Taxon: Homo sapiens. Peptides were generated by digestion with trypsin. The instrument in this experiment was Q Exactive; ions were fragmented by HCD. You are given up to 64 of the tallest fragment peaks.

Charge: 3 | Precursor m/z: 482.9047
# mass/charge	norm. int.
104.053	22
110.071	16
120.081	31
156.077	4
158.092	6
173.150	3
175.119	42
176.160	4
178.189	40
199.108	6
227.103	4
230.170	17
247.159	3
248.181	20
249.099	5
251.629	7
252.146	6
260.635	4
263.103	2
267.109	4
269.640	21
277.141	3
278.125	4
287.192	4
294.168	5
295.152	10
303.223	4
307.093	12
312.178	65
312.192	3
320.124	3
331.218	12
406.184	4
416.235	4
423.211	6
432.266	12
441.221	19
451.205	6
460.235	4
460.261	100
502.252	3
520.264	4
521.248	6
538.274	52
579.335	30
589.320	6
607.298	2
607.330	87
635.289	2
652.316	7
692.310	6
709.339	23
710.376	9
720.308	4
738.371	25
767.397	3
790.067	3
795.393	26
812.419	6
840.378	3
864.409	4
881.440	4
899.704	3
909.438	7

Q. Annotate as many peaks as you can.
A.
  104.053 M immonium
  110.071 H immonium
  120.081 F immonium
  158.092 y1-NH3
  175.119 y1
  199.108 internal-PE-CO
  227.103 internal-PE
  230.170 cleaved tag
  249.099 internal-EH-H2O
  260.635 y4-H2O++
  267.109 internal-EH
  269.640 y4++
  294.168 y2-H2O
  295.152 y2-NH3
  303.223 a1
  312.178 y2
  331.218 b1
  423.211 y3-H2O
  432.266 a2
  441.221 y3
  460.261 b2
  520.264 y4-H2O
  521.248 y4-NH3
  538.274 y4
  579.335 a3
  589.320 b3-H2O
  607.330 b3
  635.289 y5-NH3
  652.316 y5
  692.310 y6-NH3
  709.339 y6
  710.376 a4
  738.371 b4
  767.397 a5
  795.393 b5
  840.378 y7
  881.440 a6
  909.438 b6

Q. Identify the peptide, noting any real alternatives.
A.
* [TMT6plex]-TEFMGNPEHR [near certain]

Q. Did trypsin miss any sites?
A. There are none.

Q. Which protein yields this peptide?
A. Sialoadhesin (SIGLEC1, Q9BZZ2), residues 87 to 96.

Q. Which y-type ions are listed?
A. y1, y2, y3, y4, y5, y6 and y7.

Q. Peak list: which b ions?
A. b1, b2, b3, b4, b5 and b6.